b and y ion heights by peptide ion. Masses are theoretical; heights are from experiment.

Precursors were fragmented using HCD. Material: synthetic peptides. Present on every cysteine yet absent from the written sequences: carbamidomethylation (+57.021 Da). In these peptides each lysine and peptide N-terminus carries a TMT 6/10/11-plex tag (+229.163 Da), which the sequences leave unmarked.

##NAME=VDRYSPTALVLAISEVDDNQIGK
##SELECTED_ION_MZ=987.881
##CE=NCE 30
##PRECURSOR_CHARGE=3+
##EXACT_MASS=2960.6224
329.239,30 <b1>
376.276,100 <y1>
433.297,420 <y2>
444.266,40 <b2>
546.381,240 <y3>
560.303,60 <b8(2+)>
616.845,300 <b9(2+)>
666.380,660 <b10(2+)>
674.440,80 <y4>
722.922,640 <b11(2+)>
758.440,1000 <b12(2+)>
788.483,160 <y5>
814.982,310 <b13(2+)>
858.498,190 <b14(2+)>
903.510,160 <y6>
923.020,170 <b15(2+)>
947.515,20 <b6>
972.554,150 <b16(2+)>
1018.537,340 <y7>
1030.067,110 <b17(2+)>
1087.581,100 <b18(2+)>
1117.605,200 <y8>
1119.600,40 <b8>
1144.602,60 <b19(2+)>
1208.631,120 <b20(2+)>
1232.684,60 <b9>
1246.648,120 <y9>
1259.689,20 <y21(2+)>
1265.174,40 <b21(2+)>
1293.684,20 <b22(2+)>
1331.752,90 <b10>
1333.680,350 <y10>
1444.836,40 <b11>
1446.764,120 <y11>
1515.873,50 <b12>
1517.801,90 <y12>
1628.957,40 <b13>
1630.885,30 <y13>

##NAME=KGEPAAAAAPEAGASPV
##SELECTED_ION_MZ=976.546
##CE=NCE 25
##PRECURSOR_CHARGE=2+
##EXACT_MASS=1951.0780
215.139,190 <y2>
302.171,70 <y3>
501.267,30 <y6>
577.850,20 <b8(2+)>
613.369,210 <b9(2+)>
726.417,70 <b11(2+)>
727.362,140 <y8>
761.935,170 <b12(2+)>
773.492,40 <b3>
790.446,150 <b13(2+)>
798.399,30 <y9>
825.964,390 <b14(2+)>
869.480,1000 <b15(2+)>
1012.619,20 <b6>
1083.656,40 <b7>
1154.693,70 <b8>
1225.730,260 <b9>
1451.826,20 <b11>
1650.922,30 <b14>
1737.954,40 <b15>

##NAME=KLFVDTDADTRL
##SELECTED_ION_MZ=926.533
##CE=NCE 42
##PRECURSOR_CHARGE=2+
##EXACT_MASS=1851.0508
288.203,50 <y2>
389.251,1000 <y3>
504.278,20 <y4>
575.315,230 <y5>
581.865,20 <b6(2+)>
587.428,310 <b1>
639.379,110 <b7(2+)>
674.897,20 <b8(2+)>
690.342,20 <y6>
700.512,110 <b2>
732.411,60 <b9(2+)>
791.389,160 <y7>
847.581,100 <b3>
860.985,10 <b11(2+)>
946.649,30 <b4>
1005.485,10 <y9>
1061.676,110 <b5>
1152.553,20 <y10>
1277.751,50 <b7>
1463.815,50 <b9>

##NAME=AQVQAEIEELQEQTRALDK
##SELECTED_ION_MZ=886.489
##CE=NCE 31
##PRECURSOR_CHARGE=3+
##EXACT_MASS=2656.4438
301.207,217 <b1>
376.276,1000 <y1>
429.266,217 <b2>
491.303,87 <y2>
528.334,217 <b3>
530.819,174 <y7(2+)>
604.387,43 <y3>
656.393,130 <b4>
675.424,130 <y4>
715.912,217 <y10(2+)>
727.430,87 <b5>
780.433,174 <y11(2+)>
856.473,217 <b6>
901.497,174 <y13(2+)>
966.018,87 <y14(2+)>
969.557,87 <b7>
992.021,87 <b15(2+)>
1001.536,174 <y15(2+)>
1065.566,217 <y16(2+)>
1084.081,43 <b17(2+)>
1098.599,87 <b8>
1115.100,174 <y17(2+)>
1141.595,870 <b18(2+)>
1227.642,130 <b9>
1597.827,43 <b12>

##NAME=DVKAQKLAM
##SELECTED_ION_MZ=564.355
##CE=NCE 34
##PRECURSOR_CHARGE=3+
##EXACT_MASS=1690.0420
150.058,90 <y1>
221.095,60 <y2>
345.197,1000 <b1>
401.265,310 <b3(2+)>
436.784,220 <b4(2+)>
444.266,150 <b2>
500.813,380 <b5(2+)>
624.399,230 <y7(2+)>
673.933,810 <y8(2+)>
679.442,190 <b6(2+)>
691.437,220 <y4>
819.496,100 <y5>
890.533,180 <y6>
1000.619,60 <b5>

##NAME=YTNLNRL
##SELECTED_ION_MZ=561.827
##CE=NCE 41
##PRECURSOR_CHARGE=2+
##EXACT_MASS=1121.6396
132.102,20 <y1>
288.203,30 <y2>
393.234,270 <b1>
402.246,80 <y3>
494.281,300 <b2>
496.280,90 <b6(2+)>
515.330,50 <y4>
608.324,1000 <b3>
629.373,100 <y5>
721.408,300 <b4>
730.421,200 <y6>
835.451,260 <b5>

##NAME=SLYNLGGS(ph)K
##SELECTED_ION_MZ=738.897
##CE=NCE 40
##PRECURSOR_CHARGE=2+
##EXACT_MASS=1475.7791
317.202,1000 <b1>
376.276,620 <y1>
430.286,800 <b2>
593.350,490 <b3>
657.317,30 <y4>
707.393,760 <b4>
820.477,270 <b5>
877.498,140 <b6>
934.520,60 <b7>

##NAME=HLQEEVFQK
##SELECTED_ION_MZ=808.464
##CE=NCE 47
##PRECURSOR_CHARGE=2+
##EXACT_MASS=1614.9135
367.229,1000 <b1>
376.276,390 <y1>
480.313,360 <b2>
504.334,130 <y2>
608.372,210 <b3>
651.403,160 <y3>
737.414,180 <b4>
750.471,70 <y4>
866.457,170 <b5>
965.525,40 <b6>
1112.594,40 <b7>